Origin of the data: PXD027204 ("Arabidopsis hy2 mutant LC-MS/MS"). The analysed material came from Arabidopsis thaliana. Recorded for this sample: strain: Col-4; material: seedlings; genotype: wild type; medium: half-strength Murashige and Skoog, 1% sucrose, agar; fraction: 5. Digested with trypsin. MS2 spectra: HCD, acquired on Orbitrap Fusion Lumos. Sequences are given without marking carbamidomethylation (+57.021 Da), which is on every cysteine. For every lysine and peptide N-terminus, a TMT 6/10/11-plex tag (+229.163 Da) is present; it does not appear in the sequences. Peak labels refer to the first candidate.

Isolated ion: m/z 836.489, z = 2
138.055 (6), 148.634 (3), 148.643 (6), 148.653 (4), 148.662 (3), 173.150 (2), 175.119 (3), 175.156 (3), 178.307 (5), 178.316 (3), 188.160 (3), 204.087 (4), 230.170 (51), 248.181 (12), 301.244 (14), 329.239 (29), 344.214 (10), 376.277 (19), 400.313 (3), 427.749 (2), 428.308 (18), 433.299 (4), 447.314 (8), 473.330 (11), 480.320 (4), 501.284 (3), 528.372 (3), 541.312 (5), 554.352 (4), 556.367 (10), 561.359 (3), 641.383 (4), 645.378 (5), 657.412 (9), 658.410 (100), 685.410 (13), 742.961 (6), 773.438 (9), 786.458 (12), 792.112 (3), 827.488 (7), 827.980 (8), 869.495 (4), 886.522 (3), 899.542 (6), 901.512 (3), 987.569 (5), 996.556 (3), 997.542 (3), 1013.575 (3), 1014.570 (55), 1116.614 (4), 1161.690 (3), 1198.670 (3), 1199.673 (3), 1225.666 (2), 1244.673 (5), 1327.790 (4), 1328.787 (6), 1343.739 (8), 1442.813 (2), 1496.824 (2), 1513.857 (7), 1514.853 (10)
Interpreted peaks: 376.277 y1 +K, 447.314 y2 +A, 561.359 y3 +N, 658.410 y4 +P, 773.438 y5 +D, 886.522 y6 +I, 987.569 y7 +T, 1116.614 y8 +E, 1244.673 y9 +Q, 1343.739 y10 +V, 329.239 b1 +V, 428.308 b2 +V, 556.367 b3 +Q, 685.410 b4 +E, 786.458 b5 +T, 899.542 b6 +I, 1014.570 b7 +D, 1225.666 b9 +PN, 641.383 y4-NH3, 869.495 y6-NH3, 996.556 b7-H2O, 997.542 b7-NH3, 301.244 a1, 400.313 a2, 528.372 a3, 657.412 a4, 827.488 parent-H2O^2, 827.980 parent-NH3^2, 230.170 intact tag
Sequence: VVQETIDPNAK, probability 99%
PTMs: only the fixed ones; Chemical formula: C68[13C]8H128N16[15N]2O23; Calculated monoisotopic mass: 1670.9609 Da; Explained intensity: 73%; Cleavages seen: 10 of 10; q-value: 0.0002; Observed mass: 1670.963 Da